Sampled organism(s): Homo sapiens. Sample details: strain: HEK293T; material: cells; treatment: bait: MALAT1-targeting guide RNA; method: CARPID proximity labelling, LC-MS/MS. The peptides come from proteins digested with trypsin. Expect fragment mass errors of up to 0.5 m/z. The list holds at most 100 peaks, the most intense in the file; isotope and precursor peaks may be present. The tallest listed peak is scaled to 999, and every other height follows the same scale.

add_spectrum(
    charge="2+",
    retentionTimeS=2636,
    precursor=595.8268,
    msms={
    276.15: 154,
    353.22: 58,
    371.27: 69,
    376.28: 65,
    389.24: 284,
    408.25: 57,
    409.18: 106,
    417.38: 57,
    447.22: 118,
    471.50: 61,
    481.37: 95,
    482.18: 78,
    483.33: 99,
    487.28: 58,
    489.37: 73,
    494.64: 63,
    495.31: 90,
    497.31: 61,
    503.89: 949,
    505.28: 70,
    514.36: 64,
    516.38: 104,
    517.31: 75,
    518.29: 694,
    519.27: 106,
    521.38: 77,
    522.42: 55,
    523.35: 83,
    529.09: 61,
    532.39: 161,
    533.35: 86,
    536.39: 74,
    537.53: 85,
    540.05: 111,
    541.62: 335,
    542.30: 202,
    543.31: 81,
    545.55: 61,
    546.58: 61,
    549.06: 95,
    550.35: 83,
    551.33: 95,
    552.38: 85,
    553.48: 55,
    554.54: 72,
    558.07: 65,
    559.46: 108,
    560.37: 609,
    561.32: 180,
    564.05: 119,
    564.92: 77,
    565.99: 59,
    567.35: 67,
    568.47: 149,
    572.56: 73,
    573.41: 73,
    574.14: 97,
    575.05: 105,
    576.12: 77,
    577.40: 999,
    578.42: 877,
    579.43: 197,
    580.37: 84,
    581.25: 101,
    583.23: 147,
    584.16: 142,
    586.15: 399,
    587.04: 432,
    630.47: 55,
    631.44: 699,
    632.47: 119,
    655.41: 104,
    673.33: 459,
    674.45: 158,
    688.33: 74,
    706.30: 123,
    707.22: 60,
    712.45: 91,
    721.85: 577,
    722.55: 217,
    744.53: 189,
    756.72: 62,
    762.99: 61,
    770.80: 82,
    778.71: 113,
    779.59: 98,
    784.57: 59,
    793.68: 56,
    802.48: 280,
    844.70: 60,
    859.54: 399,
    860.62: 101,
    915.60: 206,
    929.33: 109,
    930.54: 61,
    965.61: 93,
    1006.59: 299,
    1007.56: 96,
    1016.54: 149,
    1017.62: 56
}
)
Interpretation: ALM[Oxidation]DLLQ[Deamidated]LTR [0.99]
Chemical formula: C51H91N13O17S; Theoretical neutral mass: 1189.6377 Da; Intensity explained: 44%; Cleavages seen: 8 of 9; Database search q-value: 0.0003; Precursor neutral mass: 1189.639 Da; Order taken from the database: A1-L2
Ions assigned:
y8²⁺ 503.89
y5 631.44
y4 518.29
b5 560.37
b6 673.33
precursor-H2O²⁺ 587.04
y7 859.54
y8 1006.59
y3 389.24
b7 802.48
b8 915.60
b5-H2O 542.30
y6 744.53
b5+i 561.32
b6+i 674.45
y2 276.15
b9 1016.54
y5+i 632.47
b4 447.22
y4+i 519.27
b6-H2O 655.41
y7+i 860.62
y8+i 1007.56
b5-H2O+i 543.31
y3-H2O 371.27
b9+i 1017.62